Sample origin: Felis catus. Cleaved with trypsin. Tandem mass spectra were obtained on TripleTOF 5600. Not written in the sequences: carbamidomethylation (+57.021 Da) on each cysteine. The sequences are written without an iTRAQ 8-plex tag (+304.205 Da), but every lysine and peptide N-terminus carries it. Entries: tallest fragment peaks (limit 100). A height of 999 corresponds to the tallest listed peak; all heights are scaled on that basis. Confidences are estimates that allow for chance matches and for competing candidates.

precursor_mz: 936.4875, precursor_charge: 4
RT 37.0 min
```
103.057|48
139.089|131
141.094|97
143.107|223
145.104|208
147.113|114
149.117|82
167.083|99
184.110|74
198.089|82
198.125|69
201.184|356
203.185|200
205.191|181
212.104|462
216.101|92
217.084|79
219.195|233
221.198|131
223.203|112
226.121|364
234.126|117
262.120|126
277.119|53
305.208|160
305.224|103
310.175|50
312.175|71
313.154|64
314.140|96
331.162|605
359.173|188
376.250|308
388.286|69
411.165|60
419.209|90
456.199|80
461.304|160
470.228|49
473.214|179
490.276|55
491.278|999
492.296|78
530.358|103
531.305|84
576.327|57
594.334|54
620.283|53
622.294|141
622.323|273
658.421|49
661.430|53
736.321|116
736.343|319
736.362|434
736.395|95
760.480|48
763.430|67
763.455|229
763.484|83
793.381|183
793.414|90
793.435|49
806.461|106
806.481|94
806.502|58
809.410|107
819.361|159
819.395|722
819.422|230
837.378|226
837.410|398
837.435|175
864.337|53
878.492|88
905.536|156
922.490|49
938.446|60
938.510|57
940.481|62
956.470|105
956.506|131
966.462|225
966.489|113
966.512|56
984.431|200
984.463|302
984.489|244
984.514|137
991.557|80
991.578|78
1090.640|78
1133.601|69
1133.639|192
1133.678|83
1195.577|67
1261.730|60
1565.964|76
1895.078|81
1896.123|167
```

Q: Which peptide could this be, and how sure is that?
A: ADMNTFPNFNFEDPKFEVIDKPQS
Confidence in the match: 0.99
Alternatives: -

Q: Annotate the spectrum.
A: 216.10 -> y2-H2O, 217.08 -> y2-NH3, 313.15 -> y3-H2O, 314.14 -> y3-NH3, 331.16 -> y3, 359.17 -> FPN internal, 376.25 -> b1, 473.21 -> PNFN internal, 491.28 -> b2, 620.28 -> PNFNF internal, 622.32 -> b3, 658.42 -> KPQ internal, 736.36 -> b4, 763.46 -> y4, 809.41 -> a5, 819.40 -> b5-H2O, 837.41 -> b5, 878.49 -> y5, 966.46 -> b6-H2O, 984.49 -> b6, 991.58 -> y6, 1090.64 -> y7, 1195.58 -> b8, 1896.12 -> y11

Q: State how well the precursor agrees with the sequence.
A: Theory gives m/z 936.4852; the error is then +2.5 ppm.

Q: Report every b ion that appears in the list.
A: b1, b2, b3, b4, b5, b6 and b8.

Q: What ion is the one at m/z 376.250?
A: m/z 376.250 is b1: the first residue (A), charge 1+.

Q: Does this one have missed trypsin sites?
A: The count is 1, after K15.